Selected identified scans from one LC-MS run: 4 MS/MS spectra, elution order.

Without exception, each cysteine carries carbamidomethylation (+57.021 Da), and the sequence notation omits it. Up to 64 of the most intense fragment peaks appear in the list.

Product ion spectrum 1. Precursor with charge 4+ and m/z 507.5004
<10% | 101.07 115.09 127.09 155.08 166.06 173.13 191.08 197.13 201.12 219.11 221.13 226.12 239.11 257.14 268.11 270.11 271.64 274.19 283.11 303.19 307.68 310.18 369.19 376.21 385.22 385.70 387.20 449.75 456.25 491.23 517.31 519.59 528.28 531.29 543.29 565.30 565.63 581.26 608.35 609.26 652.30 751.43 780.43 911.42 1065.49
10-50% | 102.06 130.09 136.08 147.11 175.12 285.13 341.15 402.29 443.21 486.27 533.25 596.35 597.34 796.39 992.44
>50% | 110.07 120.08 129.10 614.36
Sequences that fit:
1. M[Oxidation]ADIRDAPQDFHPDRVK (strong)
Calculated mass: 2025.9691 Da | Mass error: +1.7 ppm | Backbone bonds with an ion: 7 of 16 | Source protein: Filamin-A (FLNA, P21333)
Annotated peaks: 147.11 (y1), 402.29 (y3), 517.31 (y4), 614.36 (y5), 307.68 (y5++), 751.43 (y6), 376.21 (y6++), 449.75 (y7++), 565.30 (y14+++), 129.10 (y1-H2O), 130.09 (y1-NH3), 596.35 (y5-H2O), 597.34 (y5-NH3), 155.08 (b2-CH4SO), 270.11 (b3-CH4SO), 1065.49 (b10-CH4SO), 191.08 (a2), 226.12 (int PQ), 257.14 (int FH-CO), 285.13 (int FH), 341.15 (int PQD), 369.19 (int PDR), 385.22 (int DIR), 456.25 (int ADIR), 101.07 (imm. Q), 110.07 (imm. H), 120.08 (imm. F), 565.63 (y14+++ iso1)

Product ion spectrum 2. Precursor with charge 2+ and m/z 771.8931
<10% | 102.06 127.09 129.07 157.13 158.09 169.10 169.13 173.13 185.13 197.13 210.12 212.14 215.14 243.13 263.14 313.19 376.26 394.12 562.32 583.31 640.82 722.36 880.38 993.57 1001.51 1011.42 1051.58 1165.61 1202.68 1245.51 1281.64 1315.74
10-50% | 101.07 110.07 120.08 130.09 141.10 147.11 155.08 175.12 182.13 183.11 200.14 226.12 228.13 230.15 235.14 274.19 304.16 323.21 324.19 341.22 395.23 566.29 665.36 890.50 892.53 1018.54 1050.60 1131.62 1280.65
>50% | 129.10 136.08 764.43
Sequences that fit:
1. VYDDGTKVVYEVR (very strong)
Calculated mass: 1541.7726 Da | Mass error: -0.6 ppm | Backbone bonds with an ion: 11 of 12
Annotated peaks: 175.12 (y1), 274.19 (y2), 566.29 (y4), 665.36 (y5), 764.43 (y6), 892.53 (y7), 993.57 (y8), 1050.60 (y9), 1165.61 (y10), 583.31 (y10++), 1280.65 (y11), 640.82 (y11++), 722.36 (y12++), 263.14 (b2), 158.09 (y1-NH3), 235.14 (a2), 394.12 (int YDD), 102.06 (imm. E), 136.08 (imm. Y)

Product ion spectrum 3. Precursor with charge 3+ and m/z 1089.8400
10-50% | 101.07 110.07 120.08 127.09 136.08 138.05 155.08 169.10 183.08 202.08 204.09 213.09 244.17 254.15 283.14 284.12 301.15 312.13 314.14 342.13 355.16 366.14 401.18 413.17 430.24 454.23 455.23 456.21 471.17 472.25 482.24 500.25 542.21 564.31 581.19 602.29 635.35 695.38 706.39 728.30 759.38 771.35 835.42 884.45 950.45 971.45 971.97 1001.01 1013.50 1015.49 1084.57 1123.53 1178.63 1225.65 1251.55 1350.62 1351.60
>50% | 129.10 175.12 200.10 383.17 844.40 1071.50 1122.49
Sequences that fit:
1. AQNSVPDEEAKTTTTNTQVEGDDEAAFLER as its M+1 isotope (strong)
Calculated mass: 3265.4859 Da | Backbone bonds with an ion: 14 of 29 | Source protein: Caldesmon (CALD1, Q05682)
Annotated peaks: 175.12 (y1), 564.31 (y4), 635.35 (y5), 706.39 (y6), 835.42 (y7), 950.45 (y8), 1122.49 (y10), 1251.55 (y11), 1350.62 (y12), 200.10 (b2), 314.14 (b3), 401.18 (b4), 500.25 (b5), 844.40 (b16++), 183.08 (b2-NH3), 383.17 (b4-H2O), 482.24 (b5-H2O), 472.25 (a5), 202.08 (int NS), 213.09 (int PD), 283.14 (int NSV-H2O), 301.15 (int NSV), 342.13 (int PDE), 471.17 (int PDEE), 542.21 (int PDEEA), 101.07 (imm. Q), 120.08 (imm. F)

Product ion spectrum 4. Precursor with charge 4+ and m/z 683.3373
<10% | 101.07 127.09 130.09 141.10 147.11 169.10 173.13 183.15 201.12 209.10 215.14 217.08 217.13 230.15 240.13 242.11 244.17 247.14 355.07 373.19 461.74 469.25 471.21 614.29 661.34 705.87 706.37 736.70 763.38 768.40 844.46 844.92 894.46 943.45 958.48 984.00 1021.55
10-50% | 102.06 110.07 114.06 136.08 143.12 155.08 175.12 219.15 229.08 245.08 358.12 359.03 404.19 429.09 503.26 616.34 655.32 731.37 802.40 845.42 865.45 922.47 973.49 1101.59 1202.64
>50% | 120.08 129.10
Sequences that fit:
1. [Acetyl]-ADELSEKQVYDAHTKEIDLVNRD (very strong)
Calculated mass: 2729.3144 Da | Mass error: +2.1 ppm | Backbone bonds with an ion: 17 of 22 | Source protein: Caveolin-1 (CAV1, Q03135)
Annotated peaks: 404.19 (y3), 503.26 (y4), 616.34 (y5), 731.37 (y6), 844.46 (y7), 973.49 (y8), 1101.59 (y9), 1202.64 (y10), 705.87 (y12++), 763.38 (y13++), 844.92 (y14++), 894.46 (y15++), 958.48 (y16++), 114.06 (b1), 229.08 (b2), 358.12 (b3), 471.21 (b4), 661.34 (y11-H2O++), 101.07 (imm. Q), 102.06 (imm. E), 110.07 (imm. H), 136.08 (imm. Y), 845.42 (y14++ iso1)

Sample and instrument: Taxon: Homo sapiens. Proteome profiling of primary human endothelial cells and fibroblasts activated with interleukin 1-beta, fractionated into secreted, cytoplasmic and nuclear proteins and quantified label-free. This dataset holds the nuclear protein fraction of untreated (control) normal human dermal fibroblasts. Acquired with HCD fragmentation.